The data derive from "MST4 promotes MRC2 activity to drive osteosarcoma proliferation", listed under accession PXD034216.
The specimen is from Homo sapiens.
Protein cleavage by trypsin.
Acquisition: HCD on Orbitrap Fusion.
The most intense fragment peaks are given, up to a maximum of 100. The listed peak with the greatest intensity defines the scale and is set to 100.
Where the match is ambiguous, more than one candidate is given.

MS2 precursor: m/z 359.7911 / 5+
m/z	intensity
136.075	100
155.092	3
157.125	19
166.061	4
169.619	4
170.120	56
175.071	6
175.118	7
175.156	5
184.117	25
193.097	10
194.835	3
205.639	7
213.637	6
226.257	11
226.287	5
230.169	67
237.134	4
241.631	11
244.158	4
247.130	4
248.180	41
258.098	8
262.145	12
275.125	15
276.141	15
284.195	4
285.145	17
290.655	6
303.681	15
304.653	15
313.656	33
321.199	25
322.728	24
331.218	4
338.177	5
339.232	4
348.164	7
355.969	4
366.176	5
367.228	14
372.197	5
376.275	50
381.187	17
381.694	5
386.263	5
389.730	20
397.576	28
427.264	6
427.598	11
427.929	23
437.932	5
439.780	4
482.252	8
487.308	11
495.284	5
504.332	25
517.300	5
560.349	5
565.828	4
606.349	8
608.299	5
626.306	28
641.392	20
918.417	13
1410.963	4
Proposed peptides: {"[TMT6plex]-HDSGYEVHHQK[TMT6plex]": "99%"}
PTMs: a TMT 6/10/11-plex tag on the N-terminus and a TMT 6/10/11-plex tag on K11
Formula: C73[13C]8H121N21[15N]2O23
Precursor mass error: -1.3 ppm
Intensity explained: 57%
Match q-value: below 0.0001
Protein: Amyloid-beta precursor protein (APP, P05067)
Taxon: Homo sapiens
Residues the ladder does not order: Y5-E6
Fragment assignments: 136.075 = Y immonium | 184.117 = b1++ | 230.169 = tag ion | 237.134 = int(VH) | 241.631 = b2++ | 244.158 = y2-NH3++ | 247.130 = int(HH-CO) | 275.125 = int(HH) | 276.141 = b3-H2O++ | 285.145 = b3++ | 304.653 = b4-H2O++ | 313.656 = b4++ | 321.199 = y3++ | 339.232 = a1 | 348.164 = int(EVH-H2O) | 366.176 = int(EVH) | 367.228 = b1 | 376.275 = y1 | 389.730 = y4++ | 482.252 = b2 | 487.308 = y2-NH3 | 504.332 = y2 | 608.299 = b4-H2O | 626.306 = b4 | 641.392 = y3 | 918.417 = b6